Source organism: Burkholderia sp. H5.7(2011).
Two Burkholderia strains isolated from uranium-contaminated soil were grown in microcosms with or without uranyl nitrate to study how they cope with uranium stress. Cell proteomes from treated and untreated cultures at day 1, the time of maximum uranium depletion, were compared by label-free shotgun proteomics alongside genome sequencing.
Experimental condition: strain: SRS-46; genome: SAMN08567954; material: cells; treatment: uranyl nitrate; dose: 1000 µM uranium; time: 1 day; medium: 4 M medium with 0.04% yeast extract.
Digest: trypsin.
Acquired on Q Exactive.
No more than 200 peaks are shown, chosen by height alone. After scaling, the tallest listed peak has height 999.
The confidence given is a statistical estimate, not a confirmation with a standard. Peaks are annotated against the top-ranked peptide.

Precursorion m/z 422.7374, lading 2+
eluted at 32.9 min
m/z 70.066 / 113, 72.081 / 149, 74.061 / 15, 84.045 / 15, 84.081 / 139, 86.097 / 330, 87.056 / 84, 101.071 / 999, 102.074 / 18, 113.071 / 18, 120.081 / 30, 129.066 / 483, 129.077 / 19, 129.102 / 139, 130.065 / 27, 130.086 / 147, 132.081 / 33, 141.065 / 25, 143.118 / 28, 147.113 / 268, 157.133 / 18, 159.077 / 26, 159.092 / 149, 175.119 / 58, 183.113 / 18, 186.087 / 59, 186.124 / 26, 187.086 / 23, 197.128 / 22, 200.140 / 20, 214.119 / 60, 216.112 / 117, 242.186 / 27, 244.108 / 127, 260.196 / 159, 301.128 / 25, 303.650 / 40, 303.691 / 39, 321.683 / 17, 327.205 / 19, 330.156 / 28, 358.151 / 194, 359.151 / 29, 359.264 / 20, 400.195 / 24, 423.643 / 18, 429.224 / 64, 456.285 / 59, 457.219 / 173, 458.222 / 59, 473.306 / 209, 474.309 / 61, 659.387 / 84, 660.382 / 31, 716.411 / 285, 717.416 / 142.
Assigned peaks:
imm V 72.081
imm K-17 84.081
imm L/I 86.097
imm N 87.056
a(2) 101.071
a(2) 13C 102.074
b(2) 129.066
y(1)-18 129.102
y(1)-17 130.086
y(1) 147.113
imm W 159.092
b(3) 186.087
int NV-28 186.124
int NV 214.119
int GW-28 216.112
y(2)-18 242.186
int GW 244.108
y(2) 260.196
int WN 301.128
y(5)-17^2+ 321.683
int GWN 358.151
int GWN 13C 359.151
y(3) 359.264
int WNV 400.195
y(4)-17 456.285
int GWNV 457.219
int GWNV 13C 458.222
y(4) 473.306
y(4) 13C 474.309
y(5) 659.387
y(6) 716.411
y(6) 13C 717.416
Hits: {"GAGWNVIK": 0.99}
Mods: none
Molecular formula: C39H61N11O10
Calculated mass: 843.4603 Da
Precursor mass error: -0.0 ppm
Share of listed intensity explained: 87%
Cleavages seen: 6 of 7
Precursor neutral mass: 843.460 Da
Residues whose order the peaks leave open: G1-A2